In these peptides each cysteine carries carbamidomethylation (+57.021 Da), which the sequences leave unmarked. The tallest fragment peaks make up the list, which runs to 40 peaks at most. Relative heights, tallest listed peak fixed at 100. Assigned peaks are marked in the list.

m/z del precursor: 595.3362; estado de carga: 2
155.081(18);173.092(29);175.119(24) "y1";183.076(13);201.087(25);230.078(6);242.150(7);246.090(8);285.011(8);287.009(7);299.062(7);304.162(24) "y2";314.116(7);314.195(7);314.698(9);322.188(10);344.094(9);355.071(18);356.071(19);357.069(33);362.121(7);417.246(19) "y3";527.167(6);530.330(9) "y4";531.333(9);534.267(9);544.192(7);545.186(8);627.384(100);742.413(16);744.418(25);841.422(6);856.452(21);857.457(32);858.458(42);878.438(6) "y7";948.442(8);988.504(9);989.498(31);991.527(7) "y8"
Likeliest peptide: VVIM[Oxidation]NSILER (prob. 90%)
Modifications: oxidation on M4; Formula: C51H92N14O16S; Calculated mass: 1188.6536 Da; Mass error: +3.5 ppm; Matched intensity: 13%; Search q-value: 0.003; Source protein: Mediator of RNA polymerase II transcription subunit 24 (MED24, O75448); Protein positions: 663-672; Observed mass: 1188.658 Da; Order not fixed by the main ion series: M4-S6

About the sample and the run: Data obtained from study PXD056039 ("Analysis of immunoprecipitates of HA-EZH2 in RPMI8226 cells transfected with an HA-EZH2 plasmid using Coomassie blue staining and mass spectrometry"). The sample was obtained from Homo sapiens. Recorded for this sample: strain: RPMI8226; material: myeloma cell line immunoprecipitate; genotype: transfected with HA-EZH2 plasmid; treatment: anti-HA immunoprecipitation (bait HA-EZH2); extract: anti-HA immunoprecipitate, SDS-PAGE gel band, trypsin digest. Enzyme used for proteolysis: trypsin. Fragmentation was carried out by HCD, with LTQ Orbitrap as the instrument.